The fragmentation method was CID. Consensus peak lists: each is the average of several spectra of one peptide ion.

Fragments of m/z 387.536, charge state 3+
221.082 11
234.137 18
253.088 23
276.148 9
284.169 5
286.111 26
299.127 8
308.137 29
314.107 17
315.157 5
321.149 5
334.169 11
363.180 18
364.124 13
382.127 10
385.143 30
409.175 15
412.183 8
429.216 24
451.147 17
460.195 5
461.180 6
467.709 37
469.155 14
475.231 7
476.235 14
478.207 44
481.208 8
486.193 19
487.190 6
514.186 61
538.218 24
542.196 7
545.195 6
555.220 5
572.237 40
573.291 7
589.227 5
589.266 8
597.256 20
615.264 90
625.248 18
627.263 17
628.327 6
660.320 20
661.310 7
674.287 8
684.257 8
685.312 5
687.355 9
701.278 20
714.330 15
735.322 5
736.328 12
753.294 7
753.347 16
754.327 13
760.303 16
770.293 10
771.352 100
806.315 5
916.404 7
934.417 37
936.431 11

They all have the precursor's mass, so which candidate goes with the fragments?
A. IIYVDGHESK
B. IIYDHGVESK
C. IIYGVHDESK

C: IIYGVHDESK. Matched b and y ion counts: 5 for A, 5 for B and 9 for C.

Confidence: 0.99
Fragment ions:
y2 234.137
int HD 253.088
y5-H2O++ 299.127
y5++ 308.137
int IYG 334.169
y3 363.180
int HDE-H2O 364.124
int HDE 382.127
int GVHD 409.175
y4-H2O 460.195
y4-NH3 461.180
y8++ 467.709
int HDES 469.155
y4 478.207
y5-H2O 597.256
y5 615.264
y6 714.330
y7-H2O 753.347
y7-NH3 754.327
y7 771.352
y8-H2O 916.404
y8 934.417